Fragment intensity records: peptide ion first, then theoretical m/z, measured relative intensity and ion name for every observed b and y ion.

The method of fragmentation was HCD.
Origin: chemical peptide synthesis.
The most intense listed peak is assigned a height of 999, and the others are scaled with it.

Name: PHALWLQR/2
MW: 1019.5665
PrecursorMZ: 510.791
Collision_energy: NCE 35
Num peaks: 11
175.119 453 y1
235.119 998 b2
306.156 144 b3
416.262 76 y3
419.240 56 b4
462.264 821 y7(2+)
602.341 232 y4
605.319 98 b5
715.425 435 y5
786.462 999 y6
923.521 179 y7

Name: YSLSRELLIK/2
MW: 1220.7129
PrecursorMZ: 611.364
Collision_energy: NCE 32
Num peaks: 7
147.113 999 y1
260.197 735 y2
373.281 165 y3
481.769 57 b8(2+)
849.446 803 b7
962.531 869 b8
1075.615 75 b9

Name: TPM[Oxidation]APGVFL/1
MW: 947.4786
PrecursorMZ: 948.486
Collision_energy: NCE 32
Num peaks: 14
199.108 50 b2
279.170 110 y2
346.143 145 b3
378.239 19 y3
417.180 452 b4
435.260 9 y4
514.233 17 b5
532.313 999 y5
571.254 78 b6
603.350 153 y6
670.323 151 b7
750.385 9 y7
817.391 46 b8
847.438 41 y8

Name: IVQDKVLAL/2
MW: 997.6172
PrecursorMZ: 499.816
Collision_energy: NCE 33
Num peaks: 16
132.102 778 y1
203.139 555 y2
213.160 999 b2
316.223 32 y3
341.218 172 b3
393.740 57 y7(2+)
434.269 19 b8(2+)
443.274 84 y8(2+)
543.386 174 y5
584.340 713 b5
658.413 407 y6
683.409 641 b6
786.472 719 y7
796.493 230 b7
867.530 162 b8
885.540 244 y8

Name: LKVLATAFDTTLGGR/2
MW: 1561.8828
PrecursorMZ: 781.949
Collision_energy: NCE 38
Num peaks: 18
175.119 215 y1
232.140 43 y2
242.186 640 b2
289.162 134 y3
341.255 662 b3
402.246 97 y4
454.339 78 b4
503.294 83 y5
525.376 42 b5
604.341 999 y6
626.424 15 b6
719.368 192 y7
866.437 367 y8
937.474 428 y9
1038.521 635 y10
1109.559 835 y11
1222.643 739 y12
1321.711 447 y13

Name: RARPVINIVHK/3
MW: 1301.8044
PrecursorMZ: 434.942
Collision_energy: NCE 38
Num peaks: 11
147.113 266 y1
192.627 25 b3(2+)
284.172 114 y2
347.230 65 b6(2+)
404.251 999 b7(2+)
460.793 399 b8(2+)
496.324 232 y4
510.327 134 b9(2+)
807.495 159 b7
920.579 76 b8
1019.647 60 b9

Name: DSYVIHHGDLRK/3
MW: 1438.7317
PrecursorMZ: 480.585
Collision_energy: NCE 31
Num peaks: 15
147.113 80 y1
203.066 234 b2
363.206 213 y6(2+)
366.130 91 b3
416.298 329 y3
431.736 613 y7(2+)
465.198 24 b4
488.278 783 y8(2+)
537.812 999 y9(2+)
588.346 228 y5
619.344 975 y10(2+)
662.860 87 y11(2+)
725.405 400 y6
862.464 105 y7
975.548 33 y8

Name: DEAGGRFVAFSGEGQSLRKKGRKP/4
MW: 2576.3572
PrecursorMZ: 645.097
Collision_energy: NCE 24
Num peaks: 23
116.071 22 y1
245.077 323 b2
316.114 89 b3
416.701 65 b8(2+)
452.220 93 b9(2+)
480.951 82 y13(3+)
509.962 148 y14(3+)
525.754 74 b10(2+)
558.985 257 y15(3+)
569.270 79 b11(2+)
582.664 115 y16(3+)
627.891 149 y11(2+)
692.413 109 y12(2+)
720.923 412 y13(2+)
733.326 33 b7
735.750 46 y20(3+)
754.757 422 y21(3+)
764.439 455 y14(2+)
778.436 999 y22(3+)
832.395 67 b8
837.974 174 y15(2+)
873.492 148 y16(2+)
903.432 170 b9

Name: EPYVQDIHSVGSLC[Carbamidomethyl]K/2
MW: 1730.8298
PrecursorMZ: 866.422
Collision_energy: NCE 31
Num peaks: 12
147.113 291 y1
227.103 274 b2
307.143 932 y2
420.228 232 y3
444.224 277 y8(2+)
564.281 773 y5
663.349 359 y6
750.381 514 y7
887.440 999 y8
1000.524 496 y9
1115.551 495 y10
1243.610 464 y11

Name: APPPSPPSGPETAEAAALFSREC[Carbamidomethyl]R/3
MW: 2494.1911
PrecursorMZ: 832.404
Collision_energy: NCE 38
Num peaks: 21
169.097 790 b2
175.119 544 y1
266.150 177 b3
335.150 259 y2
450.235 70 b5
590.798 145 y10(2+)
620.293 87 y4
690.838 108 y12(2+)
741.362 101 y13(2+)
854.394 188 y6
854.410 188 y15(2+)
882.920 308 y16(2+)
926.436 321 y17(2+)
974.963 816 y18(2+)
1014.489 212 b11
1023.489 999 y19(2+)
1067.005 441 y20(2+)
1115.531 639 y21(2+)
1115.537 639 b12
1164.058 828 y22(2+)
1180.589 75 y10

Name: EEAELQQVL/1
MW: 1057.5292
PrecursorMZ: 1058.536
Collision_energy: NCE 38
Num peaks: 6
132.102 165 y1
231.170 168 y2
259.092 999 b2
330.130 998 b3
459.172 675 b4
572.256 149 b5

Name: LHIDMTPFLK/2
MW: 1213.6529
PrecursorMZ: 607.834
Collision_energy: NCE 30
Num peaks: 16
147.113 147 y1
251.150 999 b2
260.197 95 y2
364.234 166 b3
407.265 10 y3
479.261 32 b4
504.318 323 y4
551.292 430 y9(2+)
605.366 39 y5
610.302 38 b5
711.349 95 b6
736.406 84 y6
851.433 331 y7
955.471 76 b8
964.517 551 y8
1068.555 10 b9